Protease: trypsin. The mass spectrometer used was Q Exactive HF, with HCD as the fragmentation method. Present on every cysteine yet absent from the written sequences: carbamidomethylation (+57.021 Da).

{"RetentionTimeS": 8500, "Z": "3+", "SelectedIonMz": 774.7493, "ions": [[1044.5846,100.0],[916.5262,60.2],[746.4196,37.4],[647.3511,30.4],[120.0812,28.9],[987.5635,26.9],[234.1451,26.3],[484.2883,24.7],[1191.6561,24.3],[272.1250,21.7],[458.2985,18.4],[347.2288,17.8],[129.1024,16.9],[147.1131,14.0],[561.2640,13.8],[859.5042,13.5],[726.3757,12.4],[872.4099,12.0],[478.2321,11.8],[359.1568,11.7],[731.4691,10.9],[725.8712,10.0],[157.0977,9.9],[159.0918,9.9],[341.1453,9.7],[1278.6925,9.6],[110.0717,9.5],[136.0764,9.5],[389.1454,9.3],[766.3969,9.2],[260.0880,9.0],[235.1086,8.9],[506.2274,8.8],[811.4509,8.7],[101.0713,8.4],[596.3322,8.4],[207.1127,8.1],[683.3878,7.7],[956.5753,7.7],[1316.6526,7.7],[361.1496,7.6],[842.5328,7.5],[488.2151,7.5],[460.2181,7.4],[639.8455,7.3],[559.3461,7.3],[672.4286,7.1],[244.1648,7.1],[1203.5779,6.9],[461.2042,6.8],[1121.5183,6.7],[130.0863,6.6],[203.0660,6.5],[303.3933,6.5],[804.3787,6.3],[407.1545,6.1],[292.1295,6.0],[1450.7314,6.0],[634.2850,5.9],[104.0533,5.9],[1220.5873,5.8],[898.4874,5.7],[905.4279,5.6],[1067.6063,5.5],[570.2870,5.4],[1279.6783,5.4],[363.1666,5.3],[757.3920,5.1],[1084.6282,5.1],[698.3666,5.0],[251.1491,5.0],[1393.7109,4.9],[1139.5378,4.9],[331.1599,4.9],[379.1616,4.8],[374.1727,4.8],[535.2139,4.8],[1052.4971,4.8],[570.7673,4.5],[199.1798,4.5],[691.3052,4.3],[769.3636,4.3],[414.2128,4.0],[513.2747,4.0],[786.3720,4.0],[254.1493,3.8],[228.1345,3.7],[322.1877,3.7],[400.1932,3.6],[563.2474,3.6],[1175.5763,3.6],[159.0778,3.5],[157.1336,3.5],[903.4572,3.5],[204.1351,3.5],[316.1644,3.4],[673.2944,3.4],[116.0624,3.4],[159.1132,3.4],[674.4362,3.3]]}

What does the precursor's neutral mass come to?
It comes to 2321.226 Da, via (m/z − 1.00728) × 3.

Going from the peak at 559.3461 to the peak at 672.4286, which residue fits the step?
The residue mass of leucine or isoleucine (L/I) is 113.0841, which matches the gap of 113.0825.

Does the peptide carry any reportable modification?
No.

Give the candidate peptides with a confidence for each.
AIHIHSDMFSVQNGLLTPTLK [99%]

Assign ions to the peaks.
101.0713 is Imm-Q, 104.0533 is Imm-M, 110.0717 is Imm-H, 120.0812 is Imm-F, 129.1024 is y1-H2O, 130.0863 is y1-NH3, 147.1131 is y1, 157.1336 is a2, 322.1877 is b3, 458.2985 is y4, 559.3461 is y5, 561.2640 is b10-H2O(2+), 672.4286 is y6, 769.3636 is b14(2+), 842.5328 is y8, 905.4279 is b8, 956.5753 is y9, 1052.4971 is b9, 1067.6063 is y10-NH3, 1084.6282 is y10, 1121.5183 is b10-H2O, 1139.5378 is b10, 1220.5873 is b11-H2O

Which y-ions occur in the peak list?
y1, y4, y5, y6, y8, y9 and y10.

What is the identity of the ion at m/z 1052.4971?
m/z 1052.4971 is b9: the first 9 residues (AIHIHSDMF), charge 1+.

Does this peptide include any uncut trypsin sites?
No.